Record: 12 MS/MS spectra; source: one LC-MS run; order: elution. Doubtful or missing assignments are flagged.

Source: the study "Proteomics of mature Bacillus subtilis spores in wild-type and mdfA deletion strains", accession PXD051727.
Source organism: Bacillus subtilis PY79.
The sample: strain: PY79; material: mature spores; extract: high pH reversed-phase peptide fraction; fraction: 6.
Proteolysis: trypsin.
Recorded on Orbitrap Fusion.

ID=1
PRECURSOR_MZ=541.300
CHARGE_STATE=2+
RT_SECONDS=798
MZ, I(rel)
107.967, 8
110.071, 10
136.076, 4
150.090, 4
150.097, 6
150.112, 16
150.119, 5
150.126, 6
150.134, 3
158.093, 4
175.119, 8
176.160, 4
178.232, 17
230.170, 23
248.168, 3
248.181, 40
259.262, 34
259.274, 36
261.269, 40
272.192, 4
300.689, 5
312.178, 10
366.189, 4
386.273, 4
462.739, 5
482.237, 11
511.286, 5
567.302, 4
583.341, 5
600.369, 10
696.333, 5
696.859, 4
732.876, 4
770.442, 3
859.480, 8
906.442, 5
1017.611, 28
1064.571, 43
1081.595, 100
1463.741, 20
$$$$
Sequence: [TMT6plex]-RVDYSGR
How sure: strong, 85%
Molecular formula: C43[13C]4H77N14[15N]O14
Bond coverage: 3 of 6
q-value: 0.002
Assignments: 136.076 [Y immonium], 158.093 [y(1)-NH3], 175.119 [y(1)], 230.170 [whole tag], 386.273 [b(1)], 482.237 [y(4)], 583.341 [b(3)-NH3], 600.369 [b(3)], 696.333 [y(6)], 1081.595 [precursor]

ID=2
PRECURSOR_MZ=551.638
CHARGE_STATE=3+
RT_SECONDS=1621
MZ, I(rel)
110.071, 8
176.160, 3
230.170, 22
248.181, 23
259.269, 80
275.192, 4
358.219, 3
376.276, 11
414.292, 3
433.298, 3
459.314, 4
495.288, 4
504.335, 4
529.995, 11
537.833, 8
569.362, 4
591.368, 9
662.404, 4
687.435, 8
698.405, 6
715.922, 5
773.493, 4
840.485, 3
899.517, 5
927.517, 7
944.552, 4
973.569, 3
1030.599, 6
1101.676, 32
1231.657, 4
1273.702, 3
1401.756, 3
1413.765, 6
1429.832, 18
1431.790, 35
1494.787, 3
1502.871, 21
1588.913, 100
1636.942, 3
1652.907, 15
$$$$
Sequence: [TMT6plex]-SRLEM[Oxidation]EASQK[TMT6plex]
How sure: strong, 90%
Molecular formula: C63[13C]8H123N17[15N]2O23S
Bond coverage: 5 of 9
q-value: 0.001
Assignments: 230.170 [whole tag], 358.219 [b(4) 2+], 376.276 [y(1)], 504.335 [y(2)], 569.362 [b(3)-NH3], 591.368 [y(3)], 662.404 [y(4)], 698.405 [b(4)-NH3], 927.517 [b(6)-CH4SO], 1652.907 [precursor]

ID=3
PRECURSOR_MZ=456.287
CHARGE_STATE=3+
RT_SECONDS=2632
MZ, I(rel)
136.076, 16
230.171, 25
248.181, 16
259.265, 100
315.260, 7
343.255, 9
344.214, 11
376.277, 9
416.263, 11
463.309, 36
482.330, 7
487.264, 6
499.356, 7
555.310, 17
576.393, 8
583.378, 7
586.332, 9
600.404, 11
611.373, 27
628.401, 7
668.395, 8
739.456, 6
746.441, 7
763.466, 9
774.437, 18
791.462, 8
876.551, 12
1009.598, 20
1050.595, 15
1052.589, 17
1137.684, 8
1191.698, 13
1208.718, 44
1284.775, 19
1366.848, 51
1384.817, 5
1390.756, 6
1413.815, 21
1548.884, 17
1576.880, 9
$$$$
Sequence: [TMT6plex]-IREYISK[TMT6plex]
How sure: very strong, 99%
Molecular formula: C57[13C]8H109N13[15N]2O16
Bond coverage: 6 of 6
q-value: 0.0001
Assignments: 136.076 [Y immonium], 230.171 [whole tag], 315.260 [a(1)], 343.255 [b(1)], 376.277 [y(1)], 463.309 [y(2)], 482.330 [b(2)-NH3], 499.356 [b(2)], 576.393 [y(3)], 600.404 [a(3)], 611.373 [b(3)-NH3], 628.401 [b(3)], 739.456 [y(4)], 763.466 [a(4)], 774.437 [b(4)-NH3], 791.462 [b(4)], 1366.848 [precursor]

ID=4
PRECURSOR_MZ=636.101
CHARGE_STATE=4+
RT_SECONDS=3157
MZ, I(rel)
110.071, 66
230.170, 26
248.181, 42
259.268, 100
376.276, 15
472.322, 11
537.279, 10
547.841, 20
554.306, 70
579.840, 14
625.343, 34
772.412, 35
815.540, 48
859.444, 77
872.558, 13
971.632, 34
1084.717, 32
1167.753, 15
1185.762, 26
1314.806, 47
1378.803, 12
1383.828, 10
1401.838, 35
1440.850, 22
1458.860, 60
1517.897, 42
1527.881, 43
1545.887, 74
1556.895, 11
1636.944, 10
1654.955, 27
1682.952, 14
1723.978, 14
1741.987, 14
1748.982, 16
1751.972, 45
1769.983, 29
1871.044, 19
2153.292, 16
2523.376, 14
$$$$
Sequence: [TMT6plex]-LK[TMT6plex]DGVLTESGSHSFAPGAGPR
How sure: very strong, 99%
Molecular formula: C106[13C]8H183N29[15N]2O34
Bond coverage: 13 of 20
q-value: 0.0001
Assignments: 110.071 [H immonium], 230.170 [whole tag], 537.279 [y(6)-NH3], 554.306 [y(6)], 625.343 [y(7)], 772.412 [y(8)], 815.540 [b(3)], 859.444 [y(9)], 872.558 [b(4)], 971.632 [b(5)], 1084.717 [b(6)], 1167.753 [b(7)-H2O], 1185.762 [b(7)], 1314.806 [b(8)], 1383.828 [b(9)-H2O], 1401.838 [b(9)], 1440.850 [b(10)-H2O], 1458.860 [b(10)], 1517.897 [a(11)], 1527.881 [b(11)-H2O], 1545.887 [b(11)], 1654.955 [a(12)], 1682.952 [b(12)], 1741.987 [a(13)], 1751.972 [b(13)-H2O], 1769.983 [b(13)]

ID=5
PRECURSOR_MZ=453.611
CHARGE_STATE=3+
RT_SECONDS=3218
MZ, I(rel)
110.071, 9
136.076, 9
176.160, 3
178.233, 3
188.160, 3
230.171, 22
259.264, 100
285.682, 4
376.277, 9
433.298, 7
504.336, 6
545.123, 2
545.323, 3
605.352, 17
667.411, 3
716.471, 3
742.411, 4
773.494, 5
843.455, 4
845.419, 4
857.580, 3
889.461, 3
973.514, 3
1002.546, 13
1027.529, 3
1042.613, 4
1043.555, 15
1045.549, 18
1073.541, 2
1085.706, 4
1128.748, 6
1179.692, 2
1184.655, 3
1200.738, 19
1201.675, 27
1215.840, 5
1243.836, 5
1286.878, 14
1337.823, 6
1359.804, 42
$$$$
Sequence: [TMT6plex]-LFDHIQK[TMT6plex]
How sure: weak, 55%
Next best: [TMT6plex]-LFDHLQK[TMT6plex] (very weak, 30%)
Assignments for the first candidate: 110.071 [H immonium], 230.171 [whole tag], 376.277 [y(1)], 504.336 [y(2)], 605.352 [b(3)], 742.411 [b(4)]

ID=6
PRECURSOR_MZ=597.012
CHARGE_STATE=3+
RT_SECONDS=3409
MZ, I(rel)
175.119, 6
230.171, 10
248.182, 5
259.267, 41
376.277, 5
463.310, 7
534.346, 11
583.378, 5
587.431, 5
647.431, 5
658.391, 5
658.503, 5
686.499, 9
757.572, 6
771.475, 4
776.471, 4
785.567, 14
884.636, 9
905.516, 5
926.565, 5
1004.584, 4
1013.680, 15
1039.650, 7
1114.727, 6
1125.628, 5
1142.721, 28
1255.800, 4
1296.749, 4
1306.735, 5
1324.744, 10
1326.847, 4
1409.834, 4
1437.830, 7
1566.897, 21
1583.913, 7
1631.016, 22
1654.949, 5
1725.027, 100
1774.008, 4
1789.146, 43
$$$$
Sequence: [TMT6plex]-ITRPEQLM[Oxidation]SSLLR
How sure: weak, 60%
Assignments: 175.119 [y(1)], 230.171 [whole tag], 583.378 [b(3)-NH3], 658.391 [y(6)-CH4SO], 771.475 [y(7)-CH4SO], 1125.628 [y(10)-CH4SO], 1324.744 [b(10)-CH4SO], 1437.830 [b(11)-CH4SO]

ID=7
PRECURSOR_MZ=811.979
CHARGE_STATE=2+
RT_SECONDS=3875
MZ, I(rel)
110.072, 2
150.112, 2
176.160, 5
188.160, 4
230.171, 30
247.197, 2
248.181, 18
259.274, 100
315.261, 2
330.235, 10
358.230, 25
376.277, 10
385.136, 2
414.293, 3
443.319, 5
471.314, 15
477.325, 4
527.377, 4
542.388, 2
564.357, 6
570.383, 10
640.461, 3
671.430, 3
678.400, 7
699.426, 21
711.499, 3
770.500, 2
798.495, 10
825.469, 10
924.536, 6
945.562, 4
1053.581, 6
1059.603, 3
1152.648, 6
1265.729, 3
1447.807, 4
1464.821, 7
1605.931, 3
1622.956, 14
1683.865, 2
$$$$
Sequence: [TMT6plex]-QIVEVFNSTK[TMT6plex]
How sure: very strong, 99%
Molecular formula: C68[13C]8H125N15[15N]2O21
Bond coverage: 9 of 9
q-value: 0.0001
Assignments: 230.171 [whole tag], 330.235 [a(1)], 358.230 [b(1)], 376.277 [y(1)], 443.319 [a(2)], 471.314 [b(2)], 477.325 [y(2)], 542.388 [a(3)], 564.357 [y(3)], 570.383 [b(3)], 671.430 [a(4)], 678.400 [y(4)], 699.426 [b(4)], 770.500 [a(5)], 798.495 [b(5)], 825.469 [y(5)], 924.536 [y(6)], 945.562 [b(6)], 1053.581 [y(7)], 1059.603 [b(7)], 1152.648 [y(8)], 1265.729 [y(9)], 1622.956 [precursor]

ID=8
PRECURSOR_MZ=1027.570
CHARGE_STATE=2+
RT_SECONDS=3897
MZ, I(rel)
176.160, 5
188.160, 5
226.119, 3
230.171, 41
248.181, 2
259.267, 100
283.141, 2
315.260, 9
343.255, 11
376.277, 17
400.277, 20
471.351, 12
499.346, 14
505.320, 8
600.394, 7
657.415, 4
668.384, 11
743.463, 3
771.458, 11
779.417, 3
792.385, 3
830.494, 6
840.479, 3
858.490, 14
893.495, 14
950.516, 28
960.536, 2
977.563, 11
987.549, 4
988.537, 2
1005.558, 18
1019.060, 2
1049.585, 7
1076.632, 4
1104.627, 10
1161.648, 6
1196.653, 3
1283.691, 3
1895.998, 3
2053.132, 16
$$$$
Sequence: [TMT6plex]-LGVTGNSFVGPQYEK[TMT6plex]
How sure: very strong, 99%
Molecular formula: C88[13C]8H150N20[15N]2O27
Bond coverage: 13 of 14
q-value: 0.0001
Assignments: 226.119 [int PQ], 230.171 [whole tag], 283.141 [int GPQ], 315.260 [a(1)], 343.255 [b(1)], 376.277 [y(1)], 400.277 [b(2)], 471.351 [a(3)], 499.346 [b(3)], 505.320 [y(2)], 600.394 [b(4)], 657.415 [b(5)], 668.384 [y(3)], 743.463 [a(6)], 771.458 [b(6)], 779.417 [y(4)-NH3], 830.494 [a(7)], 840.479 [b(7)-H2O], 858.490 [b(7)], 893.495 [y(5)], 950.516 [y(6)], 977.563 [a(8)], 987.549 [b(8)-H2O], 988.537 [b(8)-NH3], 1005.558 [b(8)], 1019.060 [precursor-NH3 2+], 1049.585 [y(7)], 1076.632 [a(9)], 1104.627 [b(9)], 1161.648 [b(10)], 1196.653 [y(8)], 1283.691 [y(9)]

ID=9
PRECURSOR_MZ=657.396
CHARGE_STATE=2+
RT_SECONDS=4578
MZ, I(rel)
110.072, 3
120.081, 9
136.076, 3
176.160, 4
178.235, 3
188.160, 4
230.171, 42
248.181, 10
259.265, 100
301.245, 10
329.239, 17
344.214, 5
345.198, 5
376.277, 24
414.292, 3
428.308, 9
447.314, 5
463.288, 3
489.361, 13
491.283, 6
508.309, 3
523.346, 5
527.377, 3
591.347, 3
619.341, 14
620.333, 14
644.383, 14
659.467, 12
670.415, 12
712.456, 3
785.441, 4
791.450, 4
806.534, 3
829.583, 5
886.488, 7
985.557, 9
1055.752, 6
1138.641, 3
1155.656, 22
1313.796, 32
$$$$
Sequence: [TMT6plex]-VVTDFFK[TMT6plex]
How sure: very strong, 99%
Molecular formula: C58[13C]8H102N10[15N]2O15
Bond coverage: 6 of 6
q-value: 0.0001
Assignments: 120.081 [F immonium], 230.171 [whole tag], 301.245 [a(1)], 329.239 [b(1)], 376.277 [y(1)], 428.308 [b(2)], 523.346 [y(2)], 644.383 [b(4)], 670.415 [y(3)], 785.441 [y(4)], 791.450 [b(5)], 886.488 [y(5)], 985.557 [y(6)], 1313.796 [precursor]

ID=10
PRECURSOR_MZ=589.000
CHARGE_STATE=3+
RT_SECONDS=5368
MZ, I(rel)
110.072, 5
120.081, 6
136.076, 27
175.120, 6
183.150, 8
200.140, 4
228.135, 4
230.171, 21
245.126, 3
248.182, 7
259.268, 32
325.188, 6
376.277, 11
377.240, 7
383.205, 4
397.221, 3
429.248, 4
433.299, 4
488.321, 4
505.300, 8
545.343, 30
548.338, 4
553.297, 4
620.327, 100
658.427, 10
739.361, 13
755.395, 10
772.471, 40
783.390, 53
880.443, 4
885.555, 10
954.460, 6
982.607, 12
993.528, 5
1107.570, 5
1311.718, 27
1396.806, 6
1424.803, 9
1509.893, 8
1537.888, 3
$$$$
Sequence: [TMT6plex]-FQDYPINIGLLSR
How sure: very strong, 99%
Molecular formula: C79[13C]4H130N19[15N]O22
Bond coverage: 10 of 12
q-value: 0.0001
Assignments: 120.081 [F immonium], 136.076 [Y immonium], 175.120 [y(1)], 200.140 [int IN-CO], 228.135 [int IN], 230.171 [whole tag], 245.126 [y(2)-NH3], 325.188 [int PIN], 377.240 [b(1)], 488.321 [y(4)], 505.300 [b(2)], 545.343 [y(5)], 620.327 [b(3)], 658.427 [y(6)], 755.395 [a(4)], 772.471 [y(7)], 783.390 [b(4)], 880.443 [b(5)], 885.555 [y(8)], 982.607 [y(9)], 993.528 [b(6)], 1107.570 [b(7)]

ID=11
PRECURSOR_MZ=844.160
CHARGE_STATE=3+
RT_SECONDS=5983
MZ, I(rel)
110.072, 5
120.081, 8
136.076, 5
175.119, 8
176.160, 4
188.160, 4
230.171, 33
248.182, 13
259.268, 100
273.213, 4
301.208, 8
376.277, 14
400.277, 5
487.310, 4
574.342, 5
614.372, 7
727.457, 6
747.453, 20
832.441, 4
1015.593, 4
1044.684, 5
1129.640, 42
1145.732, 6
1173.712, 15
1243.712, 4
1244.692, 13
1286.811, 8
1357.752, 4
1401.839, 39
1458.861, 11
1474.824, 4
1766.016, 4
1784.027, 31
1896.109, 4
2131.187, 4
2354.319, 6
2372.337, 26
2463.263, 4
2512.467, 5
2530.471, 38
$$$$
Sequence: [TMT6plex]-AVSSLK[TMT6plex]EIDGPIDIVNVFR
How sure: very strong, 99%
Molecular formula: C109[13C]8H194N26[15N]2O33
Bond coverage: 11 of 18
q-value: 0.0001
Assignments: 120.081 [F immonium], 175.119 [y(1)], 230.171 [whole tag], 273.213 [a(1)], 301.208 [b(1)], 400.277 [b(2)], 487.310 [b(3)], 574.342 [b(4)], 747.453 [y(6)], 1044.684 [b(6)], 1129.640 [y(10)], 1286.811 [b(8)], 1357.752 [y(12)], 1401.839 [b(9)], 1458.861 [b(10)], 1766.016 [b(13)-H2O], 1784.027 [b(13)], 2131.187 [y(17)], 2530.471 [precursor]

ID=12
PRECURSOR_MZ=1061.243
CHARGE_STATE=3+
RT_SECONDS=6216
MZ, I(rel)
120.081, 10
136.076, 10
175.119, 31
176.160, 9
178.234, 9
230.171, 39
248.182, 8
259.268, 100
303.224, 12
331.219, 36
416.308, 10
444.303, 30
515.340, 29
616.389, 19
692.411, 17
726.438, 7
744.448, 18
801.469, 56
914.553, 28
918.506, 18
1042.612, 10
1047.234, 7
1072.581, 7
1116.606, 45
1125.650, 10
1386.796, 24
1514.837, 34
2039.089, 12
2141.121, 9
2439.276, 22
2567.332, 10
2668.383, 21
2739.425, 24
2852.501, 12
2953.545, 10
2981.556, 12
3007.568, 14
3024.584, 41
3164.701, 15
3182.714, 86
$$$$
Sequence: [TMT6plex]-TLATQGIQTYVFDELRPTPELSFAVR
How sure: very strong, 99%
Molecular formula: C142[13C]4H230N35[15N]O43
Bond coverage: 13 of 25
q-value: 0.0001
Assignments: 120.081 [F immonium], 136.076 [Y immonium], 175.119 [y(1)], 230.171 [whole tag], 303.224 [a(1)], 331.219 [b(1)], 416.308 [a(2)], 444.303 [b(2)], 515.340 [b(3)], 616.389 [b(4)], 692.411 [y(6)], 726.438 [b(5)-H2O], 744.448 [b(5)], 801.469 [b(6)], 914.553 [b(7)], 918.506 [y(8)], 1042.612 [b(8)], 1116.606 [y(10)], 1125.650 [b(9)-H2O], 1514.837 [y(13)]